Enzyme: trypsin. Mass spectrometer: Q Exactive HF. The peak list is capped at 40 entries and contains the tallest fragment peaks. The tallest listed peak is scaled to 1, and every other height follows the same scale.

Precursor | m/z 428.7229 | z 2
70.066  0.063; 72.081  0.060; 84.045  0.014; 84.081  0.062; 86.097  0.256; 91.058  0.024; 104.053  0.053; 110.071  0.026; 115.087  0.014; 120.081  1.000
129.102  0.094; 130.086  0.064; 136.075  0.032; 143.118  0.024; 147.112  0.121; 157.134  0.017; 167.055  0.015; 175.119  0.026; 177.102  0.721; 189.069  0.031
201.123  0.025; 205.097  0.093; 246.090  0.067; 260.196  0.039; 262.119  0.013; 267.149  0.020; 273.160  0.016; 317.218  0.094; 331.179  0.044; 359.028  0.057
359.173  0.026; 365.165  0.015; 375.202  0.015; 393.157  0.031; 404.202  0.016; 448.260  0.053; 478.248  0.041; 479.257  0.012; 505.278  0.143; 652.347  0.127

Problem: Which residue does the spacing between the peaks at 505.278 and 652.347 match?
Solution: The distance between the peaks is 147.069, which fits the residue mass of phenylalanine (F), 147.068.

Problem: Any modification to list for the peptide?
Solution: No, there is none to report.

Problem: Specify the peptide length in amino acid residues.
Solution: Its length is 8 residues.

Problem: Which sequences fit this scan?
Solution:
1. GFFGMGLK (near certain)

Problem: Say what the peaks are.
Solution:
Imm-F: 120.081
a2: 177.102
Imm-L/I: 86.097
y5: 505.278
y6: 652.347
y1: 147.112
y1-H2O: 129.102
y3: 317.218
b2: 205.097
int. GMG: 246.090
y1-NH3: 130.086
Imm-K-NH3: 84.081
y4: 448.260
Imm-M: 104.053
y2: 260.196
int. GM: 189.069
int. FGMG: 393.157
int. GMGL: 359.173

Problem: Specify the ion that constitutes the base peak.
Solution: m/z 120.081 is assigned as Imm-F, that is, the immonium ion of phenylalanine.

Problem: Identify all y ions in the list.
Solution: y1, y2, y3, y4, y5 and y6.